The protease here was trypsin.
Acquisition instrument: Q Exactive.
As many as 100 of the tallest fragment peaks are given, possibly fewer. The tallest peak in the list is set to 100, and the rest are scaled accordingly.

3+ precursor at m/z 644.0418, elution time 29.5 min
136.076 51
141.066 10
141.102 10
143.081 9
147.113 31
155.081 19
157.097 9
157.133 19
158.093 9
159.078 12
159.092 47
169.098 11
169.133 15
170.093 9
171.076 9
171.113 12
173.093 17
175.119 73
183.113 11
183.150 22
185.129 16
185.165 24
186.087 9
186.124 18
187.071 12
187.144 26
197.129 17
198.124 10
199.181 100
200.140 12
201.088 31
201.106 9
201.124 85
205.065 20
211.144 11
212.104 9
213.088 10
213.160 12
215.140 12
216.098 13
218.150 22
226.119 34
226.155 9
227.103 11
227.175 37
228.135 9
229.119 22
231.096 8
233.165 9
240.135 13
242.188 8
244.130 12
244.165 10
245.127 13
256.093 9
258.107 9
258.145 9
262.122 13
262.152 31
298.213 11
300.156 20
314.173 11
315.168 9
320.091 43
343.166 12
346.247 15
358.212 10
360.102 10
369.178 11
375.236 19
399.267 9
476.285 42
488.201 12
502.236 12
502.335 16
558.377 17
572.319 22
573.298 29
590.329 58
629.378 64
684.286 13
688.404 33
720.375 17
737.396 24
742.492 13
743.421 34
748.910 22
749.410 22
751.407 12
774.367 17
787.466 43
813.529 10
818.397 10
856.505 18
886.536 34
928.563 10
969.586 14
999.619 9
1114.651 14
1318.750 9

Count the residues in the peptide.
It has 19 residues.

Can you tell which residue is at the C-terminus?
Lysine, written K.

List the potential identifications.
LIAEVSGFNIVVGEGVKAK
Posterior probability: 99%
Alternatives: none

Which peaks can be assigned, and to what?
147.11 [y1] | 199.18 [a2] | 200.14 [y2-H2O] | 201.12 [y2-NH3] | 218.15 [y2] | 226.12 [internal-VSG-H2O] | 227.18 [b2] | 244.13 [internal-VSG] | 298.21 [b3] | 300.16 [internal-AEV] | 314.17 [internal-IAE] | 346.25 [y3] | 502.34 [y5] | 688.40 [y7] | 743.42 [y15-H2O²⁺] | 787.47 [y8] | 886.54 [y9] | 999.62 [y10]

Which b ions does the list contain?
b2 and b3.